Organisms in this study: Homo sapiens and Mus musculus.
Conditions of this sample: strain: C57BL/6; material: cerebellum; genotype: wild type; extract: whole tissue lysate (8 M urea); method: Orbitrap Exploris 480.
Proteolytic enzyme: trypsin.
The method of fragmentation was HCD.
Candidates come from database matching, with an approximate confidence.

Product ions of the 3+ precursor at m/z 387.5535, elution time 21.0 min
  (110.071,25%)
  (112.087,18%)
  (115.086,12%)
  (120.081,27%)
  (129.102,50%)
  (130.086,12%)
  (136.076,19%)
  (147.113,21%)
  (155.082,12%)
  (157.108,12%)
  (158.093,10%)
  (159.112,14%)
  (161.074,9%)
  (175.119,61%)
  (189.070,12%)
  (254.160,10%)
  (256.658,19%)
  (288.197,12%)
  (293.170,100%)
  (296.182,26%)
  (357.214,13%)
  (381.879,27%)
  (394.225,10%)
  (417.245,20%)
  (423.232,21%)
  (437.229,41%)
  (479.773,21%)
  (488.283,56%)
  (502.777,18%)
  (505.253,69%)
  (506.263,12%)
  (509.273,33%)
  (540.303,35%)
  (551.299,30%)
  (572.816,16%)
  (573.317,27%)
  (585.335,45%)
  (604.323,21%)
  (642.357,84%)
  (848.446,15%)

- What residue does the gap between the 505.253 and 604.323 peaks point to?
  The two peaks differ by 99.070; this matches valine (V), residue mass 99.068.

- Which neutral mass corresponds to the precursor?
  It comes to 1159.639 Da, via (m/z − 1.00728) × 3.

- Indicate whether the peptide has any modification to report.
  Yes, list carbamidomethylation on C7.

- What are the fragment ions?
  175.119	y1+
505.253	y4+
604.323	y5+
848.446	y7+
502.777	y8++
157.108	b2++
357.214	b6++
437.229	b7++
158.093	y1-NH3+
296.182	b2-NH3+
540.303	b4-NH3+
381.879	p-NH3+++
112.087	immonium R-NH3
120.081	immonium F

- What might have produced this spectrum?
  #1 RRPFVGC(+57.02)LR	99%
Further peaks fit a co-eluting peptide: MGPAIER, charge 2, m/z 387.20; its peaks: b2+ 189.070, y3+ 417.245, y4+ 488.283, y5+ 585.335, y6+ 642.357